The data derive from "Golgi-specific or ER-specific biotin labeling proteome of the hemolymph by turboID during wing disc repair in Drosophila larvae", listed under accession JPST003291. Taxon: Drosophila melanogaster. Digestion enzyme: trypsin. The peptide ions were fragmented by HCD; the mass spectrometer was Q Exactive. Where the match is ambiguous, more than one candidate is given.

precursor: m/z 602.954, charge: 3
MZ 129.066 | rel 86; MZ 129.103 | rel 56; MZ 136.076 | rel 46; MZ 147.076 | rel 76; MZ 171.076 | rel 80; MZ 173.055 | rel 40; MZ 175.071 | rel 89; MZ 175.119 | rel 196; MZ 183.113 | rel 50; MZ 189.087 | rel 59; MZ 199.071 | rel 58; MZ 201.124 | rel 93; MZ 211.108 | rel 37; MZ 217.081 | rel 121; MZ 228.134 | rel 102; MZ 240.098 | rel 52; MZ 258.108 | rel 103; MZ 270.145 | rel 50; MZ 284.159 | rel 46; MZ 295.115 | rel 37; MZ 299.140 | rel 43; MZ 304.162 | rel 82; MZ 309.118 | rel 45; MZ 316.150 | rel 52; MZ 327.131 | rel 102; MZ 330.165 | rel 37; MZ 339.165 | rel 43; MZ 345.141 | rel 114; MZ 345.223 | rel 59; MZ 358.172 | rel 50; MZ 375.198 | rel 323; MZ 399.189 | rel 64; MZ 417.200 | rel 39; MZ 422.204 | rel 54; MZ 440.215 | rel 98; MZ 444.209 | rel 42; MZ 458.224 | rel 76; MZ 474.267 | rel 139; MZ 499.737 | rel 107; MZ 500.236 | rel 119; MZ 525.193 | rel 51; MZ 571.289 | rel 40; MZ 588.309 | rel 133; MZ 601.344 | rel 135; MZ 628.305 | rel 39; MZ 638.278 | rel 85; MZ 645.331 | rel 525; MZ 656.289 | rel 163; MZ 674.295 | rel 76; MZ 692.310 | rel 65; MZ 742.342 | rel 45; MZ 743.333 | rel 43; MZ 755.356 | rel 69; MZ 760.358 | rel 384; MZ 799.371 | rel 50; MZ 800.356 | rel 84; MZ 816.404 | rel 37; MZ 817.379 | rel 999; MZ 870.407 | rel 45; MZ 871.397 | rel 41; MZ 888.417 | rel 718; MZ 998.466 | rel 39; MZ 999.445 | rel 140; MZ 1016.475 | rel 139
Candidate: SSTSLSEVQAGN[Deamidated]GNVAER (99%)
Elemental formula: C71H119N23O32
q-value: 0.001
Observed mass: 1805.840 Da
Order not fixed by the main ion series: T3-E7
Fragment matches: 129.07 internal-AG, 147.08 a2, 171.08 internal-ST-18, 173.06 internal-GN[Deamidated], 175.07 b2, 175.12 y1, 183.11 internal-SL-18, 189.09 internal-ST, 199.07 internal-SE-18, 201.12 internal-SL, 217.08 internal-SE, 228.13 internal-VQ, 258.11 b3-18, 304.16 y2, 316.15 internal-SEV, 330.17 internal-LSE, 345.14 b4-18, 358.17 y3-17, 375.20 y3, 417.20 internal-SLSE, 444.21 internal-SEVQ, 458.22 b5-18, 474.27 y4, 499.74 y10-18^2, 500.24 y10-18^2 13C, 571.29 y5-17, 588.31 y5, 628.31 y6-17, 645.33 y6, 674.30 b7-18, 692.31 b7, 742.34 y7-18, 743.33 y7-17, 760.36 y7, 799.37 y8-18, 800.36 y8-17, 817.38 y8, 870.41 y9-18, 871.40 y9-17, 888.42 y9, 998.47 y10-18, 999.45 y10-17, 1016.48 y10